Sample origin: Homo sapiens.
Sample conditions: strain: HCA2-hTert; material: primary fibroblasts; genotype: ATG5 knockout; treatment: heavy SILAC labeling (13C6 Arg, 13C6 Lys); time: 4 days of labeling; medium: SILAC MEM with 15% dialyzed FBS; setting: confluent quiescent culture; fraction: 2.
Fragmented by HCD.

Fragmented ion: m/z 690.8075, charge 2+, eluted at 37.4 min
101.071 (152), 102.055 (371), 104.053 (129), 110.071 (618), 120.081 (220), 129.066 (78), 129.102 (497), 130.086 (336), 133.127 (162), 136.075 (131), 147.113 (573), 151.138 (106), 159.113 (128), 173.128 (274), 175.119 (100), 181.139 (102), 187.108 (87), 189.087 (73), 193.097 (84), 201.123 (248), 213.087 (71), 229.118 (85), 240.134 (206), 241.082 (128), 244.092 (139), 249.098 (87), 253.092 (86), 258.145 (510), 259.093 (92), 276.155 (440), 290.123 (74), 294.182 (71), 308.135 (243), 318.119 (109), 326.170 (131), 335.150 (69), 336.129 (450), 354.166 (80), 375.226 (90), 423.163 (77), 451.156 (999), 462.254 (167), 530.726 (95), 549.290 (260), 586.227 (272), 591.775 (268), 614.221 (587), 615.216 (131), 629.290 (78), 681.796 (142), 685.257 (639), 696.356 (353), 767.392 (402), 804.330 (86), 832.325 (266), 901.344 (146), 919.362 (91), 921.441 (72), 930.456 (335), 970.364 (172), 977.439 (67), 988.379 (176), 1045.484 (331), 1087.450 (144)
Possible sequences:
1. [Gln->pyro-Glu]-QSHDYAFSSVEK: 0.99
Chemical formula: C61H85N15O22
Backbone bonds with an ion: 10 of 11
Fragment annotation: 101.071: immonium Q | 102.055: immonium E | 110.071: immonium H | 120.081: immonium F | 129.102: y1-H2O | 130.086: y1-NH3 | 136.075: immonium Y | 147.113: y1 | 159.113: internal-SV-CO | 187.108: internal-SV | 201.123: internal-VE-CO | 229.118: internal-VE | 253.092: internal-HD | 258.145: y2-H2O | 276.155: y2 | 308.135: a3 | 318.119: b3-H2O | 336.129: b3 | 375.226: y3 | 423.163: a4 | 451.156: b4 | 462.254: y4 | 549.290: y5 | 586.227: a5 | 591.775: y10++ | 614.221: b5 | 681.796: p-H2O++ | 685.257: b6 | 696.356: y6 | 767.392: y7 | 804.330: a7 | 832.325: b7 | 901.344: b8-H2O | 919.362: b8 | 930.456: y8 | 988.379: b9-H2O | 1045.484: y9 | 1087.450: b10-H2O